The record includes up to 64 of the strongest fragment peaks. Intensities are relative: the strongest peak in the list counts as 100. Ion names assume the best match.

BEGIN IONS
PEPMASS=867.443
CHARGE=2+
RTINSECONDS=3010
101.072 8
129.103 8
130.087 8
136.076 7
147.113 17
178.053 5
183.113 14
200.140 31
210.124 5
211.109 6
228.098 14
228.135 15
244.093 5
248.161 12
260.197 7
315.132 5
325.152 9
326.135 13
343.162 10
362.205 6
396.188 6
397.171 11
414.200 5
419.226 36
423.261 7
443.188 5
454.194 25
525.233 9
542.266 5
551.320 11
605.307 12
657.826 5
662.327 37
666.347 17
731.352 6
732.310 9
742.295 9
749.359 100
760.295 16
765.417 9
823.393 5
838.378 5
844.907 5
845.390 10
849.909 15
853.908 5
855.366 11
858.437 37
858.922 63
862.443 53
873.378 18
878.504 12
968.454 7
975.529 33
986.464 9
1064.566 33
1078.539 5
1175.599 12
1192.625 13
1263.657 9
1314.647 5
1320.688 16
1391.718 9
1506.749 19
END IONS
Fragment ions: 147.113 -> y1 +K | 260.197 -> y2 +L | 423.261 -> y3 +Y | 551.320 -> y4 +Q | 666.347 -> y5 +D | 765.417 -> y6 +V | 878.504 -> y7 +L | 1064.566 -> y9 +GE | 1192.625 -> y10 +Q | 1263.657 -> y11 +A | 1320.688 -> y12 +G | 1391.718 -> y13 +A | 1506.749 -> y14 +D | 228.135 -> b2 +QV | 343.162 -> b3 +D | 414.200 -> b4 +A | 129.103 -> y1-H2O | 130.087 -> y1-NH3 | 1175.599 -> y10-NH3 | 210.124 -> b2-H2O | 211.109 -> b2-NH3 | 325.152 -> b3-H2O | 326.135 -> b3-NH3 | 396.188 -> b4-H2O | 397.171 -> b4-NH3 | 454.194 -> b5-NH3 | 525.233 -> b6-NH3 | 838.378 -> b9-H2O | 101.072 -> a1 | 200.140 -> a2 | 858.437 -> prec-H2O^2+ | 858.922 -> prec-NH3^2+ | 244.093 -> int DQ | 315.132 -> int QGE | 136.076 -> imm. Y
Call: QVDAGAQGELVDQYLK
Confidence: 99%
Molecular formula: C75H120N20O27
Monoisotopic mass: 1732.8632 Da
Matched intensity: 51%
Backbone bonds with an ion: 13 of 15
Source protein: ATP synthase subunit b (atpF, A0ABT6TVM2)
Position in protein: 140-155

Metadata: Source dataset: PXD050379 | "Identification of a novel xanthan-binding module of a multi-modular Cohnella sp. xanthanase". Biological source: Cohnella sp. The proteins were cleaved with trypsin. Tandem mass spectra were obtained on Q Exactive HF by means of HCD fragmentation.